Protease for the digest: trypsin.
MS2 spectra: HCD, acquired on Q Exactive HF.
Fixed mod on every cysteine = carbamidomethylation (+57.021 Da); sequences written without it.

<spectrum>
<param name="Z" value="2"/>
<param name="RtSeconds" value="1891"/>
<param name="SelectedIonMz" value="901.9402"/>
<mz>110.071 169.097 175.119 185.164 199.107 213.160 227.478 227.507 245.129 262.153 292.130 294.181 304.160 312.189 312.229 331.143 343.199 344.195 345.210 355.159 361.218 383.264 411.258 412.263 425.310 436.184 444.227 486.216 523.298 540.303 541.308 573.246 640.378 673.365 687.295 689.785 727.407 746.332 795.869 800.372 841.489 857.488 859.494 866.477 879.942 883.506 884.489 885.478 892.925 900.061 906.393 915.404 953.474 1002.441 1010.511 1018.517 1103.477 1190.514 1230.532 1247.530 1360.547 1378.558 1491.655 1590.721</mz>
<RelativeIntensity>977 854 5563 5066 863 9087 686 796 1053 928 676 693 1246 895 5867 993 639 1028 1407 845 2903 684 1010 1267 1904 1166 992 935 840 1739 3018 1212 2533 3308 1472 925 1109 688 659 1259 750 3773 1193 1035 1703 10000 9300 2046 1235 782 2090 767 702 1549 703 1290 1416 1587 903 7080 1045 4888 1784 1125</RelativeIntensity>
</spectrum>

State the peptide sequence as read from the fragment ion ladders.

The precursor at m/z 901.9402 with charge 2+ has a neutral mass of 1801.866 Da.

y series, reading in from the C-terminus, initial value water plus a proton (19.018):
y 436.184: +417.166 = an open gap
y 573.246: +137.062 = H
y 687.295: +114.049 = N
y 800.372: +113.077 = L/I
y 915.404: +115.032 = D
y 1002.441: +87.037 = S
y 1103.477: +101.036 = T
y 1190.514: +87.037 = S
y 1247.530: +57.016 = G
y 1378.558: +131.028 = M
y 1491.655: +113.097 = L/I
y 1590.721: +99.066 = V
Remaining mass between the last y ion and MH+: 212.15 = possibly L/I + V (order not shown)

b ions in order from the N-terminus, measured from a proton (1.007):
b2 213.160: +212.153 = possibly L/I + V (order not shown)
b3 312.229: +99.069 = V
b4 425.310: +113.081 = L/I

Combined: <212.153>VLMGSTSDLNH<417.166>. These steps give only the mass of each gap. L is written for L/I.

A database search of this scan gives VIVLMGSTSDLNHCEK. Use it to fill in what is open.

212.153 Da is VI, whose residues add up to 212.152.
417.166 Da is C[+57.0215]EK, whose residues add up to 417.168.
The peptide's calculated mass is 1801.870 Da.

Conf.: 99%
What each peak is: 110.071 -> immonium H, 185.164 -> a2, 213.160 -> b2, 312.229 -> b3, 425.310 -> b4, 436.184 -> y3, 573.246 -> y4, 687.295 -> y5, 689.785 -> y12²⁺, 746.332 -> y13²⁺, 795.869 -> y14²⁺, 800.372 -> y6, 892.925 -> precursor-H2O²⁺, 915.404 -> y7, 1002.441 -> y8, 1103.477 -> y9, 1190.514 -> y10, 1247.530 -> y11, 1360.547 -> y12-H2O, 1378.558 -> y12, 1491.655 -> y13, 1590.721 -> y14